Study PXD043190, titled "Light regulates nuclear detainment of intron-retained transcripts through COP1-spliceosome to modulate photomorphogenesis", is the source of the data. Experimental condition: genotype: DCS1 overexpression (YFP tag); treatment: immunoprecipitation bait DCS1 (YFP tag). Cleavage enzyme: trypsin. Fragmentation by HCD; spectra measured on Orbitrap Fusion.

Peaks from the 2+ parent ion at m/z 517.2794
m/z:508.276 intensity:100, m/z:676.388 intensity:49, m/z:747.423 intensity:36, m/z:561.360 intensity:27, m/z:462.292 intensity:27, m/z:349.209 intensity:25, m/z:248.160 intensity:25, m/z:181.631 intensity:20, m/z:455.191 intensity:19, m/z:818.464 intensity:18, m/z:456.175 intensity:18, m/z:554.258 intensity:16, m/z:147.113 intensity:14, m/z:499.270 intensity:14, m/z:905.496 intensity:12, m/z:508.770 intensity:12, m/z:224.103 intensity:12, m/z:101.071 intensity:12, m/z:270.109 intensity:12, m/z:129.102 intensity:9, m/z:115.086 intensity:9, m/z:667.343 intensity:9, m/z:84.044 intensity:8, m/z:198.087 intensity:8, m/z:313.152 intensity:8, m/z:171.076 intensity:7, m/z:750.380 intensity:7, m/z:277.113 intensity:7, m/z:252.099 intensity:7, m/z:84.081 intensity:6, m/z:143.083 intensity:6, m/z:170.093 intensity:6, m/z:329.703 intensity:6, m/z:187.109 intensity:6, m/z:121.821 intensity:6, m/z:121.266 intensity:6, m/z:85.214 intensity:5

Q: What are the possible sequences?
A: QSAADVLTTK
Chance of being right: 99%
Lower-ranked matches: none found

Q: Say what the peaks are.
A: {"y1+": 147.113, "y2+": 248.160, "y3+": 349.209, "y4+": 462.292, "y5+": 561.360, "y6+": 676.388, "y7+": 747.423, "y8+": 818.464, "y9+": 905.496, "y1-H2O+": 129.102, "b2-H2O+": 198.087, "b3-NH3+": 270.109, "b5-H2O+": 455.191, "b5-NH3+": 456.175, "b6-H2O+": 554.258, "b7-H2O+": 667.343, "a1+": 101.071, "parent-H2O++": 508.276, "parent-NH3++": 508.770, "internal AA-CO": 115.086, "internal AA": 143.083, "imm. Q-NH3": 84.044, "imm. K-NH3": 84.081}

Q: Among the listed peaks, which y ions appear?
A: y1, y2, y3, y4, y5, y6, y7, y8 and y9.

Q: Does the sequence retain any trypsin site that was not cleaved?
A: No, none.

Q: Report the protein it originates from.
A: Protein ILITYHIA (ILA, F4I893), residues 1264 to 1273; it is shared, with other genes numbering 4.